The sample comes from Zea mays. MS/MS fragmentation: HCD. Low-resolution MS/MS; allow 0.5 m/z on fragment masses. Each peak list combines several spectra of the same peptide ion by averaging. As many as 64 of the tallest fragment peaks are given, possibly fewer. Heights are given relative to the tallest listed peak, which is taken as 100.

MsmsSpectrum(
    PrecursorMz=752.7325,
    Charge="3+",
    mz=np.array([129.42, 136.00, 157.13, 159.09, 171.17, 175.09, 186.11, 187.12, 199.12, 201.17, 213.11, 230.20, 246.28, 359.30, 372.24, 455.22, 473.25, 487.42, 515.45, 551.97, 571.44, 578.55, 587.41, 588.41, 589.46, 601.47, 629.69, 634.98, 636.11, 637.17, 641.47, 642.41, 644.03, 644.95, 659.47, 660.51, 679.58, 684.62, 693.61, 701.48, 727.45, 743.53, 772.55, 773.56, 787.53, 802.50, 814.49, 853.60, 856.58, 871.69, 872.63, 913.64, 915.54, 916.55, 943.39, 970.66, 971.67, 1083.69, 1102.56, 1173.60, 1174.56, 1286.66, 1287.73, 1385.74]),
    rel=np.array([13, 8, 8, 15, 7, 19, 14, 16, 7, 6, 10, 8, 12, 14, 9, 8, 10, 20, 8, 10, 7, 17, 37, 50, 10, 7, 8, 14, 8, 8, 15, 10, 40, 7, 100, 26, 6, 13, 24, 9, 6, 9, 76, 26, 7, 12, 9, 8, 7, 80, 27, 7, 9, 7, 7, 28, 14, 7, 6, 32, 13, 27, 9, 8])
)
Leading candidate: DAGQTGEGKEEALVVLATQLAR (firm, 99%)
Modifications: none
Elemental formula: C95H162N28O35
Calculated mass: 2255.1757 Da
Matched intensity: 78%
Bonds covered: 14 of 21
Order not fixed by the main ion series: D1-A2, G3-Q4, G6-E11
What each peak is: 157.13 y1-H2O | 159.09 a2 | 175.09 y1 | 187.12 b2 | 246.28 y2 | 359.30 y3 | 372.24 b4 | 455.22 b5-H2O | 473.25 b5 | 487.42 y4 | 551.97 b11²⁺ | 571.44 y5-NH3 | 587.41 b12²⁺ | 588.41 y5 | 589.46 y5 isotope | 634.98 b13-H2O²⁺ | 641.47 y6-H2O | 644.03 b13²⁺ | 659.47 y6 | 660.51 y6 isotope | 684.62 b14-H2O²⁺ | 693.61 b14²⁺ | 772.55 y7 | 773.56 y7 isotope | 853.60 y8-H2O | 871.69 y8 | 872.63 y8 isotope | 943.39 y18²⁺ | 970.66 y9 | 971.67 y9 isotope | 1083.69 y10 | 1102.56 b11 | 1173.60 b12 | 1174.56 b12 isotope | 1286.66 b13 | 1287.73 b13 isotope | 1385.74 b14